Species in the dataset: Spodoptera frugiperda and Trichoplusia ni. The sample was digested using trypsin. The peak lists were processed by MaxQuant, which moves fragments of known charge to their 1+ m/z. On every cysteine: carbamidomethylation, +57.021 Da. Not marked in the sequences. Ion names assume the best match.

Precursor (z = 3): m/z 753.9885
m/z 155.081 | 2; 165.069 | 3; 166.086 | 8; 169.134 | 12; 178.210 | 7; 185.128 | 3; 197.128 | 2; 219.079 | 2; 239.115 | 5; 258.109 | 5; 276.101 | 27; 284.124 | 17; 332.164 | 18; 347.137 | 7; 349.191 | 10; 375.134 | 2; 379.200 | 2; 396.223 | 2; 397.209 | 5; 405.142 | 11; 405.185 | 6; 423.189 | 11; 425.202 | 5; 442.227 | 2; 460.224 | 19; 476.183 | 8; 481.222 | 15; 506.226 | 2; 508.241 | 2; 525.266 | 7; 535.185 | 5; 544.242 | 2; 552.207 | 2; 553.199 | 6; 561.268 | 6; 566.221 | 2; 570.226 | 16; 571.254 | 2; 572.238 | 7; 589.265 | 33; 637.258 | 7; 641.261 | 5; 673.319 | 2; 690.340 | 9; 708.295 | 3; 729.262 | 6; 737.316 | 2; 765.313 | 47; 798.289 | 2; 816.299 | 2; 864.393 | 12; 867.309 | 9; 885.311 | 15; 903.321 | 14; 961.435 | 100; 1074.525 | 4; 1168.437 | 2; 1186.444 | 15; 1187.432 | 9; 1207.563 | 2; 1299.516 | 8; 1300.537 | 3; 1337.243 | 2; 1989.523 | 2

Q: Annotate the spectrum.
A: 566.22 = y4, 637.26 = y5 +A, 708.30 = y6 +A, 765.31 = y7 +G, 864.39 = y8 +V, 961.44 = y9 +P, 481.22 = y9^2, 1074.53 = y10 +L, 239.12 = b2 +TH, 729.26 = b6, 816.30 = b7 +S, 903.32 = b8 +S, 1186.44 = b11 +PGE, 1299.52 = b12 +L, 798.29 = b7-H2O, 885.31 = b8-H2O, 1168.44 = b11-H2O, 641.26 = b12-H2O^2, 155.08 = internal-PG, 169.13 = internal-PV-CO, 197.13 = internal-PV, 284.12 = internal-PGE, 396.22 = internal-PVGAA, 397.21 = internal-PGEL

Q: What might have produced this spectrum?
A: THCENSSSPGELPVGAACCAR, probability 99%

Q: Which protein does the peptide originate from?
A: Maternal protein tudor-like isoform X1 (LOC113498000, A0A7E5VZE7, Trichoplusia ni), residues 556 to 576.

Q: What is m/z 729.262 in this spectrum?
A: What appears at m/z 729.262 is b6, namely the first 6 residues (THCENS), charge 1+.

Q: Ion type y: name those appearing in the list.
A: y4, y5, y6, y7, y8, y9 and y10.